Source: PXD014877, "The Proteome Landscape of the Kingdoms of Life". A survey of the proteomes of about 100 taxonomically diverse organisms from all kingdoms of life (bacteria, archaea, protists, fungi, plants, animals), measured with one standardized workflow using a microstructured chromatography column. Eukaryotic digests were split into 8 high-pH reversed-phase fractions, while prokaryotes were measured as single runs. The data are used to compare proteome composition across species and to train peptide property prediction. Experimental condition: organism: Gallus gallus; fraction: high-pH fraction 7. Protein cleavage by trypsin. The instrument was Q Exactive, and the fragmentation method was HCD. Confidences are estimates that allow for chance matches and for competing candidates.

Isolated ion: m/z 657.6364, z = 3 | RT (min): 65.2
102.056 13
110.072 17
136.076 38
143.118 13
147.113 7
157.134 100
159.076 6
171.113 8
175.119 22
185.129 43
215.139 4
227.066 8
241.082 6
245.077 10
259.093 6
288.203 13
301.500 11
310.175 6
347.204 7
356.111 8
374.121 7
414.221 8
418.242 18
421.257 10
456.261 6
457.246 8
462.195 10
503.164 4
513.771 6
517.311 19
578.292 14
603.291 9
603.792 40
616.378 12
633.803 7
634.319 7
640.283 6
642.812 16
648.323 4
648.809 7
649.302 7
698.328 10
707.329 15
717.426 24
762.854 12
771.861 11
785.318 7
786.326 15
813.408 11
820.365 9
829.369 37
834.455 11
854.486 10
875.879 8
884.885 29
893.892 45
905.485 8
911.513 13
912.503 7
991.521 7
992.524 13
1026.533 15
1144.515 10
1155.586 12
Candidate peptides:
#1 ALEDEEEEDGHTVVATAR, very strong
Molecular formula: C80H127N23O35; Backbone bonds with an ion: 15 of 17; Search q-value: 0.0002; Organism: Gallus gallus; Observed mass: 1969.887 Da; Termini: one end was not made by the enzyme; Residues the ladder does not order: A1-L2, T16-A17
Peak identities:
102.06: imm E
110.07: imm H
143.12: int. VA-CO
157.13: a2
171.11: int. VA
175.12: y1
185.13: b2
227.07: int. ED-H2O
241.08: int. EE-H2O
245.08: int. ED
259.09: int. EE
347.20: y3
356.11: int. EDE-H2O
374.12: int. EDE
418.24: y4
456.26: y9 2+
503.16: int. EDEE
513.77: y10 2+
517.31: y5
578.29: y11 2+
616.38: y6
633.80: y12-H2O 2+
642.81: y12 2+
698.33: y13-H2O 2+
707.33: y13 2+
717.43: y7
762.85: y14-H2O 2+
771.86: y14 2+
820.37: y15-H2O 2+
829.37: y15 2+
854.49: y8
884.89: y16-H2O 2+
893.89: y16 2+
911.51: y9
1026.53: y10
1155.59: y11